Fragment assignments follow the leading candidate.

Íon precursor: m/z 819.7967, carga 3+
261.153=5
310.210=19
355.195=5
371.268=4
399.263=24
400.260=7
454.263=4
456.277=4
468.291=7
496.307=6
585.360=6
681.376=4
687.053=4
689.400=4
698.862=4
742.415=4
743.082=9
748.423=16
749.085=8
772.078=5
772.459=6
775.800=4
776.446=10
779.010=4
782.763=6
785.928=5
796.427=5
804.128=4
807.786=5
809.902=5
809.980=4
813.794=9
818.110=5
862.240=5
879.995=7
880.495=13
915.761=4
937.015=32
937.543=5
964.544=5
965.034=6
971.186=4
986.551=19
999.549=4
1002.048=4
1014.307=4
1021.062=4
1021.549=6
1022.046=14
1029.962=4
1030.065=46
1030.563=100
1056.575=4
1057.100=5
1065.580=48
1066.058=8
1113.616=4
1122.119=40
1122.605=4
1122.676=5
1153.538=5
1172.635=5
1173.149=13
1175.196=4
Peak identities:
261.153 → y2
310.210 → b3-H2O
371.268 → a4
399.263 → b4
585.360 → b6
748.423 → y20^3
813.794 → precursor-H2O^3
879.995 → y15^2
880.495 → y15^2 M+1
937.015 → y16^2
986.551 → y17^2
1021.062 → y18-H2O^2
1021.549 → y18-NH3^2
1022.046 → y18-NH3^2 M+1
1030.065 → y18^2
1030.563 → y18^2 M+1
1056.575 → y19-H2O^2
1065.580 → y19^2
1113.616 → y20-NH3^2
1122.119 → y20^2
1172.635 → y21^2
Candidate: LTLASVNTDFAFSLYKKLALKN
How sure: good, 90%
Next best: none
PTMs: none
Molecular formula: C115H185N27O32
Calculated mass: 2456.3679 Da
Explained intensity: 65%
Bond coverage: 8 of 21
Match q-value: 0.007
From protein: Serine protease inhibitor A3K (Serpina3k, P07759)
Location: 46-67
Organism: Mus musculus
Measured neutral mass: 2456.368 Da

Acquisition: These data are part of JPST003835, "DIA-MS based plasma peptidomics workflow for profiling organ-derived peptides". The specimen is from Mus musculus. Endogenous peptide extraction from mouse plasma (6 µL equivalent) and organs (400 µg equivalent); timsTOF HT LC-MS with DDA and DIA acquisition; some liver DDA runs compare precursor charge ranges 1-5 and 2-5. Conditions of this sample: material: plasma; extract: endogenous peptide extract. The workflow contained no protease digestion step. Run on timsTOF HT.